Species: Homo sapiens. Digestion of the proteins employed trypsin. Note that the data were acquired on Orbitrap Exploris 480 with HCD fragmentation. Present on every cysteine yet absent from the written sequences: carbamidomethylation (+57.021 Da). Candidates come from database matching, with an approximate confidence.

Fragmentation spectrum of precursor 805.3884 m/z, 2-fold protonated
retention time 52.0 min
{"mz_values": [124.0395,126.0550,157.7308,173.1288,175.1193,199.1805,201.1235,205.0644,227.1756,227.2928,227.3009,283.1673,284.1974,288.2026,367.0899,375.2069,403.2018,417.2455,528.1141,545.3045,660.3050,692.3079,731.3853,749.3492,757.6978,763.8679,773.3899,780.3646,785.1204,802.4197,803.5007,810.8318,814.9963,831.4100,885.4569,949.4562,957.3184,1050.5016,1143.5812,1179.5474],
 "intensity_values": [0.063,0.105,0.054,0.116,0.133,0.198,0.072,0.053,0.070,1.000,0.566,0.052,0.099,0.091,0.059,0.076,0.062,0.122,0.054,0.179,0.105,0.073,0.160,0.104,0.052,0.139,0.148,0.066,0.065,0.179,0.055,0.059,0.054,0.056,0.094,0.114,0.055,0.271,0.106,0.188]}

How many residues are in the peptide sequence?
Residues: 13.

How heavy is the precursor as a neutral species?
By the relation M = (m/z − 1.00728) × 2, M is 1608.762 Da.

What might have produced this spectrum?
LLGM(+15.99)ETM(+15.99)AWQEIR
Assignment confidence: very strong

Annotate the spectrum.
175.12 y1 | 199.18 a2 | 227.18 b2 | 284.20 b3 | 288.20 y2 | 417.25 y3 | 545.30 y4 | 660.31 y11-CH4SO^2+ | 692.31 y11^2+ | 731.39 y5 | 773.39 p-CH4SO^2+ | 802.42 y6 | 885.46 y7-CH4SO | 949.46 y7 | 1050.50 y8 | 1179.55 y9

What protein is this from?
Complement C2 (C2, P06681), residues 356 to 368.

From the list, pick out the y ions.
y1, y2, y3, y4, y5, y6, y7, y8, y9 and y11.

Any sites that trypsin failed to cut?
The peptide contains none.

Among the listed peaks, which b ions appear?
b2 and b3.